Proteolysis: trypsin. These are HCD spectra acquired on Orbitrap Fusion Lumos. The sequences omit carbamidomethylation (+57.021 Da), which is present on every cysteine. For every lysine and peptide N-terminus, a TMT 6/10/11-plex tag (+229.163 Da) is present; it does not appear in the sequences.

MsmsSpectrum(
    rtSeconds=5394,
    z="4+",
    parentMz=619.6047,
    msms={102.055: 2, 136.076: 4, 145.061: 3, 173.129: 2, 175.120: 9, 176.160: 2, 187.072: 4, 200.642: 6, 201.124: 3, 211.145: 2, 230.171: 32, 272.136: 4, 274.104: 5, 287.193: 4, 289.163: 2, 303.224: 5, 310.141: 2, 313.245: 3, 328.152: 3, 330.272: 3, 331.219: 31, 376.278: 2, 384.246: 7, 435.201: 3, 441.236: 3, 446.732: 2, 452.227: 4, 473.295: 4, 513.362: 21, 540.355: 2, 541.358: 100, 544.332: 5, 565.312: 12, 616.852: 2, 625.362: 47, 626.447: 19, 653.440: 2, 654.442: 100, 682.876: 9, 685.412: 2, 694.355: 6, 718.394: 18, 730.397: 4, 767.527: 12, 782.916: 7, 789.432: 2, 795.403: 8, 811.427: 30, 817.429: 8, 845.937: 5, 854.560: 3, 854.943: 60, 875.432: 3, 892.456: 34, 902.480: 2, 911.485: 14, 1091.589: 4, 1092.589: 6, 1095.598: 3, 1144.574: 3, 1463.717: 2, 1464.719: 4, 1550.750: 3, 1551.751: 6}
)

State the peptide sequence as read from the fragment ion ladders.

The precursor appears at m/z 619.6047 with charge 4+; its neutral mass is 2474.390 Da.

y series, reading in from the C-terminus, initial value water plus a proton (19.018):
y1 175.120: +156.102 = R
y2 289.163: +114.043 = N
y3 452.227: +163.064 = Y
y4 565.312: +113.085 = L/I
y5 694.355: +129.043 = E
y6 795.403: +101.048 = T
y7 892.456: +97.053 = P
Subtract the last y ion from the whole peptide (MH+): 1582.94 = unidentified residues

Start at 1.007 (a proton) and follow the b series from the N-terminus:
b1 331.219: +330.212 = T with the terminal +229.16
b3 541.358: +210.139 = a gap (could be L/I + P, in either order)
b4 654.442: +113.084 = L/I
b5 767.527: +113.085 = L/I
b6 854.560: +87.033 = S

Across the two ladders, b 854.560 to the complement of y 892.456: 729.39 = unidentified residues

That gives T[210.139 Da]LLS[729.39 Da]PTELYNR; these steps do not settle the rest. L stands for leucine or isoleucine, which have the same mass.

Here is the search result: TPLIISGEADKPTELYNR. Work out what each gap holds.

210.139 = PL (calculated 210.137)
729.39 = GEADK[TMT6plex] (calculated 729.386)
Whole peptide: calculated 2474.379 Da, measured 2474.390.

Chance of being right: 0.99
Annotated peaks: imm E = 102.055 | imm Y = 136.076 | internal SG = 145.061 | internal IS-CO = 173.129 | y1 = 175.120 | internal GE = 187.072 | internal IS = 201.124 | internal PL = 211.145 | cleaved tag = 230.171 | y2-NH3 = 272.136 | internal SGE = 274.104 | y2 = 289.163 | a1 = 303.224 | internal PTE-H2O = 310.141 | internal PTE = 328.152 | b1 = 331.219 | y3-NH3 = 435.201 | internal PTEL = 441.236 | y7^2 = 446.732 | y3 = 452.227 | internal DK = 473.295 | a3 = 513.362 | b3 = 541.358 | internal ADK = 544.332 | y4 = 565.312 | y8-NH3^2 = 616.852 | y8^2 = 625.362 | a4 = 626.447 | b4 = 654.442 | y9^2 = 682.876 | internal KPTE = 685.412 | y5 = 694.355 | y10^2 = 718.394 | b5 = 767.527 | y11^2 = 782.916 | y6 = 795.403 | y12^2 = 811.427 | y13-H2O^2 = 845.937 | b6 = 854.560 | y13^2 = 854.943 | y7-NH3 = 875.432 | y7 = 892.456 | y14-H2O^2 = 902.480 | y14^2 = 911.485